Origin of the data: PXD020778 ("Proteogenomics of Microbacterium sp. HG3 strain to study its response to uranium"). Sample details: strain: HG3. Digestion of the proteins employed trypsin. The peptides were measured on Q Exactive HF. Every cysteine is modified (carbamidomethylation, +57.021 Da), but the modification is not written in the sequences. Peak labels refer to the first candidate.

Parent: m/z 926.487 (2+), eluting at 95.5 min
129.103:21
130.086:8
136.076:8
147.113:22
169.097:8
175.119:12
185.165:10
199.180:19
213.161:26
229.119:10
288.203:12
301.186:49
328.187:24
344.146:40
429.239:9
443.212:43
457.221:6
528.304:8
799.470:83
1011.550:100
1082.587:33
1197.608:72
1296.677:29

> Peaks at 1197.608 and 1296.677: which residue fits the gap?
The difference is 99.069, which corresponds to valine (V), residue mass 99.068.

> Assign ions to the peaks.
  169.097 internal AP
  175.119 y1
  185.165 a2
  213.161 b2
  229.119 internal LD
  288.203 y2
  328.187 b3
  344.146 internal LDD
  443.212 b4
  799.470 y7
  1011.550 y9
  1082.587 y10
  1197.608 y11
  1296.677 y12

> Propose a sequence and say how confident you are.
VLDDLVDAPDPLTAEIR
Confidence: 0.99

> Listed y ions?
y1, y2, y7, y9, y10, y11 and y12.

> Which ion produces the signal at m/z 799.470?
m/z 799.470: y7, the last 7 residues (PLTAEIR), charge 1+.

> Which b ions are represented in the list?
b2, b3 and b4.

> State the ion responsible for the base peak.
The identity of the m/z 1011.550 peak is y9: the last 9 residues (PDPLTAEIR), charge 1+.